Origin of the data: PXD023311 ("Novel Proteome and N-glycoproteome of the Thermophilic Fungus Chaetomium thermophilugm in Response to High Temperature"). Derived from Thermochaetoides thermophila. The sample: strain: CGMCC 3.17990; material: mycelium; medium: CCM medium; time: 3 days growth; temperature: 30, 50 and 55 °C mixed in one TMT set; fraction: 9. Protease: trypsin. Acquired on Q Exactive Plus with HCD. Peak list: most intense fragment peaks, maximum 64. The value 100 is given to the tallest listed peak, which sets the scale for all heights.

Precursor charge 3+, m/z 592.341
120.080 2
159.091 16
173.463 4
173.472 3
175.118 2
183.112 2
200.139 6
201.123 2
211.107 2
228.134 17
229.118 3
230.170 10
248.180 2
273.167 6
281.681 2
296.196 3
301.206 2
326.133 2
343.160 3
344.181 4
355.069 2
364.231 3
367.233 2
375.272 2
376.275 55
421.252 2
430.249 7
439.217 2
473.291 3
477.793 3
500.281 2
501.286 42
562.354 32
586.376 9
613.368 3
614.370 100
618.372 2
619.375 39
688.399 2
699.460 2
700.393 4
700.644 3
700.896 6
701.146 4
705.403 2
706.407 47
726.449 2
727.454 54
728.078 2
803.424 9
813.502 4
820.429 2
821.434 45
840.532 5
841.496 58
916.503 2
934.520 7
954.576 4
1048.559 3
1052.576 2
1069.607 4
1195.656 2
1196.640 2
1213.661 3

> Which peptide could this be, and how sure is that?
#1 (+229.16)-AEAILNLDSGWK(+229.16), confident

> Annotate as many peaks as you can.
614.370 b4
841.496 b6
376.275 y1
727.454 b5
706.407 y4
821.434 y5
501.286 b3
619.375 y3
562.354 y2
228.134 int. LN
159.091 imm. W
230.170 tag ion
803.424 y5-H2O
586.376 a4
934.520 y6
430.249 b2
200.139 int. LN-CO
273.167 y2-NH3++
954.576 b7
1069.607 b8
813.502 a6
1213.661 b10
1048.559 y7
343.160 int. NLD
229.118 int. LD
473.291 a3
1196.640 b10-NH3
201.123 int. LD-CO
1195.656 b10-H2O
1052.576 b8-NH3
281.681 y2++
699.460 a5
688.399 y4-H2O
301.206 b1
916.503 y6-H2O

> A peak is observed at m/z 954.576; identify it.
Assignment for m/z 954.576: b7, i.e. the first 7 residues (AEAILNL), charge 1+.